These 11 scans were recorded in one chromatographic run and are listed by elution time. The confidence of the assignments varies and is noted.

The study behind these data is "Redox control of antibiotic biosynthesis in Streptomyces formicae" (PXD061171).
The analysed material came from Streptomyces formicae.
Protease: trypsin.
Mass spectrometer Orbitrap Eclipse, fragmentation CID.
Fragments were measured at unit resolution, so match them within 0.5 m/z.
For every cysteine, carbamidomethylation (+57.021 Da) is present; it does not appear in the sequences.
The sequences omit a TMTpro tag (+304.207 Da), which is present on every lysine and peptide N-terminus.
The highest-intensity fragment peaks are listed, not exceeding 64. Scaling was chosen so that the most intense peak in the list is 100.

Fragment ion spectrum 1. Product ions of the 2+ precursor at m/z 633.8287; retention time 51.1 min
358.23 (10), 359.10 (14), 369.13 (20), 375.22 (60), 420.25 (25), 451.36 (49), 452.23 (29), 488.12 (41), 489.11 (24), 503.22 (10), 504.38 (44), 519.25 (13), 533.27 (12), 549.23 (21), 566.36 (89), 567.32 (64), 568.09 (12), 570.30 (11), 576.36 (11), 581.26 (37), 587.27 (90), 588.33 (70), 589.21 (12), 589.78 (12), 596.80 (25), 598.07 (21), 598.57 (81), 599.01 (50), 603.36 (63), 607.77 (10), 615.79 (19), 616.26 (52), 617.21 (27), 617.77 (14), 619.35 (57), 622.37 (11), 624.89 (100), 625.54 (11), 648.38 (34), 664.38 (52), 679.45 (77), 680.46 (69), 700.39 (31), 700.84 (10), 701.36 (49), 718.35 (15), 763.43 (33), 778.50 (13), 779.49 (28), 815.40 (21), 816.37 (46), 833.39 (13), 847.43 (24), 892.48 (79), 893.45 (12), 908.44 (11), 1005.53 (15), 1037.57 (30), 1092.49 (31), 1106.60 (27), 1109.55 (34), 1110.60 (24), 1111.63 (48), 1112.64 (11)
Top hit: none found

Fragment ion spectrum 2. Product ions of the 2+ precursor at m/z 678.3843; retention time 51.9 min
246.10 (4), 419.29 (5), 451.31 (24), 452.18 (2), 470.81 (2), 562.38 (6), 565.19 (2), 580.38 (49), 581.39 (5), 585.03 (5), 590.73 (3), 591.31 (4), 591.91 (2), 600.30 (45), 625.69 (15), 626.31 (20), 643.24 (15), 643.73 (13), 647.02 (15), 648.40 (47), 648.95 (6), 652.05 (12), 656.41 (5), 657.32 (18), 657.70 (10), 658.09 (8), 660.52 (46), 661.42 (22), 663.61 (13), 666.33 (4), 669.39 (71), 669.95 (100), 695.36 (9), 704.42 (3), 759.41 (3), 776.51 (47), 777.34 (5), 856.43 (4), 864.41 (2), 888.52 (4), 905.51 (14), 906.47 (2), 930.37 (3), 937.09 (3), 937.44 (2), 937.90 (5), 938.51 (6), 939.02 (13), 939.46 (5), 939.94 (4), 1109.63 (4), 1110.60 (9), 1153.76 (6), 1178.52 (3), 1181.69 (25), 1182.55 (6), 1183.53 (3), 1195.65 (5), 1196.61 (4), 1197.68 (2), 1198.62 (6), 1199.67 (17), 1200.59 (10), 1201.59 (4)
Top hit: SLRDEYLR
Chance of being right: 0.55
Identified fragments: 451.31 is y3 | 452.18 is y3 iso1 | 562.38 is y4-H2O | 580.38 is y4 | 581.39 is y4 iso1 | 669.39 is p-H2O++ | 695.36 is y5 | 759.41 is b4-NH3 | 776.51 is b4 | 777.34 is b4 iso1 | 888.52 is b5-NH3 | 905.51 is b5 | 906.47 is b5 iso1 | 1153.76 is a7 | 1181.69 is b7 | 1182.55 is b7 iso1

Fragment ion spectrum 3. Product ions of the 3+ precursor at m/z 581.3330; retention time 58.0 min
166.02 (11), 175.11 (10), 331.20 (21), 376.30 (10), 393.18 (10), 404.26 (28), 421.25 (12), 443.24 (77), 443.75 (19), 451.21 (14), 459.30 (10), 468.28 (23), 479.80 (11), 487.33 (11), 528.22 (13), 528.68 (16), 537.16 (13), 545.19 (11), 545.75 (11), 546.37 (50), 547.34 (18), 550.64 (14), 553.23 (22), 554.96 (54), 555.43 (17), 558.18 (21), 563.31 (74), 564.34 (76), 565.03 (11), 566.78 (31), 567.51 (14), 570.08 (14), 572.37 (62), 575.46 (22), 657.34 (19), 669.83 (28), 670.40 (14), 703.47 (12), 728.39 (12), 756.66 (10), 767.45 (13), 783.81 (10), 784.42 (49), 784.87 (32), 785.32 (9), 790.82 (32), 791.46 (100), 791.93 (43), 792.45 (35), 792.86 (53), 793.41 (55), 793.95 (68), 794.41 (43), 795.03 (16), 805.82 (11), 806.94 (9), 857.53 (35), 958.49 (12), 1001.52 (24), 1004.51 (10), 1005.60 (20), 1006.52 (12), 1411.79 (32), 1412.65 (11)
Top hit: VPGVAETPAGLDRR
Chance of being right: 0.90
Modified residues: only the fixed ones | Bond coverage: 8 of 13 | Taxon: Streptomyces formicae
Identified fragments: 175.11 is y1 | 331.20 is y2 | 376.30 is a1 | 393.18 is y7++ | 404.26 is b1 | 443.24 is y8++ | 479.80 is b7++ | 528.68 is b8++ | 554.96 is b9-H2O++ | 575.46 is p-H2O+++ | 657.34 is b4 | 669.83 is y13++ | 728.39 is b5 | 767.45 is y7-NH3 | 784.87 is b13++ | 857.53 is b6 | 958.49 is b7 | 1411.79 is b12 | 1412.65 is b12 iso1

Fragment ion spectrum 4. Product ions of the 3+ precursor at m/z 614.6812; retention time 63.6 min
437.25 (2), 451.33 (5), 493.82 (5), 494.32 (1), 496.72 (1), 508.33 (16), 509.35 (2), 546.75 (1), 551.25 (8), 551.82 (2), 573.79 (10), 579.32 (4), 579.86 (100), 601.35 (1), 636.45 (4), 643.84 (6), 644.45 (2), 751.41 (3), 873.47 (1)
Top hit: no reliable match

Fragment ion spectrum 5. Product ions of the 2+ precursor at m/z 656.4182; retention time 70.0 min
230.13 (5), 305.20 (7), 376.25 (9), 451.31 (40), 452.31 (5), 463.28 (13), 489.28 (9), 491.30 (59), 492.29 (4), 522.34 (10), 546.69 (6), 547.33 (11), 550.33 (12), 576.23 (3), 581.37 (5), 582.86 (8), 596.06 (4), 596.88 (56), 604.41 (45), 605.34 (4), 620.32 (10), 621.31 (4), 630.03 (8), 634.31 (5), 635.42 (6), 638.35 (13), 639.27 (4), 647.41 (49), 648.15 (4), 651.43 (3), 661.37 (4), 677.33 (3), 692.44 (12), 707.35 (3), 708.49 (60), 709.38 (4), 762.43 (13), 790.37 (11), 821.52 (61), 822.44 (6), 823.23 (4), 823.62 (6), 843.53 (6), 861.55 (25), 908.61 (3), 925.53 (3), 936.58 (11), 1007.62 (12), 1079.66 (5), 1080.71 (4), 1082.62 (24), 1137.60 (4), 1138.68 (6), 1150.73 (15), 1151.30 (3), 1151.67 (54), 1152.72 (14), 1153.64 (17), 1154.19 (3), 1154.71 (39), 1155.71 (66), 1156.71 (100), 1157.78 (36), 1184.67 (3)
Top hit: ALMGIAK
Chance of being right: 0.85
Modified residues: only the fixed ones | Bond coverage: 6 of 6 | Taxon: Streptomyces formicae
Identified fragments: 376.25 is b1 | 451.31 is y1 | 452.31 is y1 iso1 | 489.28 is b2 | 522.34 is y2 | 620.32 is b3 | 621.31 is b3 iso1 | 635.42 is y3 | 647.41 is p-H2O++ | 677.33 is b4 | 692.44 is y4 | 762.43 is a5 | 790.37 is b5 | 843.53 is b6-H2O | 861.55 is b6 | 936.58 is y6

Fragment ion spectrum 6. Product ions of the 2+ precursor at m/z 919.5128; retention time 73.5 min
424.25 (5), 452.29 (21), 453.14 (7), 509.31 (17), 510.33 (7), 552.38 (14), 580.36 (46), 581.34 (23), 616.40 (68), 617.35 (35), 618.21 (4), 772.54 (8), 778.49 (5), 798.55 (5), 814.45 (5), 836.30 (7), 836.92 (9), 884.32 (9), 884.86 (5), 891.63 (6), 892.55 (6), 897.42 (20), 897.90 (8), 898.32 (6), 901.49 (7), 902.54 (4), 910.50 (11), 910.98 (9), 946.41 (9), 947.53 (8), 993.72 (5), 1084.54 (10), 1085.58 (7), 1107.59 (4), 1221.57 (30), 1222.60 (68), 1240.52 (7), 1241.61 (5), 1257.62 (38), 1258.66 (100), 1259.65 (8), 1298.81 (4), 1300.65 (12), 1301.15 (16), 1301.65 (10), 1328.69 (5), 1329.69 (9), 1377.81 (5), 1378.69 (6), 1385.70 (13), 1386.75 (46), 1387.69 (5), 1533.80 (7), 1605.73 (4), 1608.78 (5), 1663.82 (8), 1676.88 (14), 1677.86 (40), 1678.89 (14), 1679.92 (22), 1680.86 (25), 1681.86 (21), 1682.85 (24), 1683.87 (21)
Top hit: unassigned

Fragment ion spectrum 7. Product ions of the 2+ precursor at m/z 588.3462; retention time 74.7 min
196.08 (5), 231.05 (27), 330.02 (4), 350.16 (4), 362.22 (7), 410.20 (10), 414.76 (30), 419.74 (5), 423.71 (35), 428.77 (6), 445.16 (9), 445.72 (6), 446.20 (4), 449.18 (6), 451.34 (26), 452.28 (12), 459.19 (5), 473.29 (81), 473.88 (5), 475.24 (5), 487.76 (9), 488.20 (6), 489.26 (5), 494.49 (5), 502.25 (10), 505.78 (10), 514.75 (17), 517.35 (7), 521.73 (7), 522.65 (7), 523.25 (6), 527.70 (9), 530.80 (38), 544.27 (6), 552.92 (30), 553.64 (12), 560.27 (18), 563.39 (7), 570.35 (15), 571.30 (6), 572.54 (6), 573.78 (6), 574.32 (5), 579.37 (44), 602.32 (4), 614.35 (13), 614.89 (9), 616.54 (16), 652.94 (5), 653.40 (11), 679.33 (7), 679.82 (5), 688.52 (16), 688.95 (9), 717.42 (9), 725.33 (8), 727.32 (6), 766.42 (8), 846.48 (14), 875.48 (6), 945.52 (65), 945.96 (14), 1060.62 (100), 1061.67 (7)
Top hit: no peptide assigned

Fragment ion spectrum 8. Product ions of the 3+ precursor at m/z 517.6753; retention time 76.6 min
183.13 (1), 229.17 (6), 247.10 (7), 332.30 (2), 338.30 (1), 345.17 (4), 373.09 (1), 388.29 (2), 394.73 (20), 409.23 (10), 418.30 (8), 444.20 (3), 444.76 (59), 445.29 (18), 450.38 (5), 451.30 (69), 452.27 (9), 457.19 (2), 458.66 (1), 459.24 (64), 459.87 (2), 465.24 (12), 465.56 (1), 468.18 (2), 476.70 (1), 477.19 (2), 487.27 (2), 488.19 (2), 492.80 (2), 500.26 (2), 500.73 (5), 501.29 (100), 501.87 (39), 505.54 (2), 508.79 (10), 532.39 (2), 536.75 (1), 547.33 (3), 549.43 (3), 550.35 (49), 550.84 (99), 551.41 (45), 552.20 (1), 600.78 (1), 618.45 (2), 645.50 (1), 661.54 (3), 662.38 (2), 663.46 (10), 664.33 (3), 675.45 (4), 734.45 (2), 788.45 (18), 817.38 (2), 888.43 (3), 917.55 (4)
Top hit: GTALIQIVK
Chance of being right: 0.45
Identified fragments: 332.30 is y3++ | 444.76 is b6++ | 451.30 is y1 | 452.27 is y1 iso1 | 501.29 is b7++ | 550.35 is y2 | 550.84 is b8++ | 663.46 is y3 | 664.33 is y3 iso1 | 888.43 is b6

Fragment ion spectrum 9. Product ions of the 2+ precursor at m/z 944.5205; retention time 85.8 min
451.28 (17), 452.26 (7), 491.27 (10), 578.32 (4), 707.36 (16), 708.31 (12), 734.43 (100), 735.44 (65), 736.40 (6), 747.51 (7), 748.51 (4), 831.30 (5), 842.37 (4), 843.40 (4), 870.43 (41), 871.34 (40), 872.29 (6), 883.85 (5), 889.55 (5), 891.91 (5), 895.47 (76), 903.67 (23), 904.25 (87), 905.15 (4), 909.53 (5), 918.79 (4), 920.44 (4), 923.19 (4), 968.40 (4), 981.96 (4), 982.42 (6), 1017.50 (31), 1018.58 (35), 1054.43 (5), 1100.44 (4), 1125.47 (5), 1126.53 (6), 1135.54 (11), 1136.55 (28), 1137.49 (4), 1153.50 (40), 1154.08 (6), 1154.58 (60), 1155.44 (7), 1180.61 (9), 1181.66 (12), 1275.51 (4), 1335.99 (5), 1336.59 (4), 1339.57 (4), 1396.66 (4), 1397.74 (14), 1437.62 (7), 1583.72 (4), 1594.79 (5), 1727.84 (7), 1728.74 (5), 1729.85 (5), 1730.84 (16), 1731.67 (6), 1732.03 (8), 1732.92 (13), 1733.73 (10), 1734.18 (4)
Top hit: unknown

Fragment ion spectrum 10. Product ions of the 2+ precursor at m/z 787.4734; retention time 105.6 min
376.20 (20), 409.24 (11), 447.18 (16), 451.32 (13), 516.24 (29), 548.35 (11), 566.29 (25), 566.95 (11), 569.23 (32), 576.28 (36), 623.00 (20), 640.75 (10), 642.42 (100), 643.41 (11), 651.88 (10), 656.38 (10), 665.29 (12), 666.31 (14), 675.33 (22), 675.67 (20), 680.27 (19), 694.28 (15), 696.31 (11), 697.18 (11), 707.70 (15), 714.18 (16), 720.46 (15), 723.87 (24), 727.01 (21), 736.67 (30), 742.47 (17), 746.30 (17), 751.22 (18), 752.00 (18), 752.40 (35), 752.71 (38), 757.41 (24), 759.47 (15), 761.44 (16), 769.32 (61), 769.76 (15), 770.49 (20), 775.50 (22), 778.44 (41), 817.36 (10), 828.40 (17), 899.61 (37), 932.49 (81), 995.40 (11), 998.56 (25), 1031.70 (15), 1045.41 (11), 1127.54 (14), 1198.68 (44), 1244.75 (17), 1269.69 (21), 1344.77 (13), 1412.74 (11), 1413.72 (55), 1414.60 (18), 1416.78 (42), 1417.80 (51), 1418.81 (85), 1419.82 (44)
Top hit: unknown

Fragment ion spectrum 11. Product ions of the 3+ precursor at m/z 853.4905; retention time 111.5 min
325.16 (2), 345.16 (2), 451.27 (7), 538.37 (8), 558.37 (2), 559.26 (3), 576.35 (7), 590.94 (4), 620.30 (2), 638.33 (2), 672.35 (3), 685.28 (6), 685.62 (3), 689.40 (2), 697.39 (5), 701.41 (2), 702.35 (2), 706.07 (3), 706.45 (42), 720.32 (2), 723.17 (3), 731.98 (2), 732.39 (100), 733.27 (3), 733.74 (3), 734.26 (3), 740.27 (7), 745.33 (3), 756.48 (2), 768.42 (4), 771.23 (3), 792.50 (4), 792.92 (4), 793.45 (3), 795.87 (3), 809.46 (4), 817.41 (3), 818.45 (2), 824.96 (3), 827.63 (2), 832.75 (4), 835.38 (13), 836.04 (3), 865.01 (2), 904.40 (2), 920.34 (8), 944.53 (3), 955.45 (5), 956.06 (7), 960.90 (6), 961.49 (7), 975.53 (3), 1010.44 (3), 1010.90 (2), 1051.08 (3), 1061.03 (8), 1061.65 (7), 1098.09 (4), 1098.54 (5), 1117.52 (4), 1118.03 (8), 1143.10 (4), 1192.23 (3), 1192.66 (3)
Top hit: none found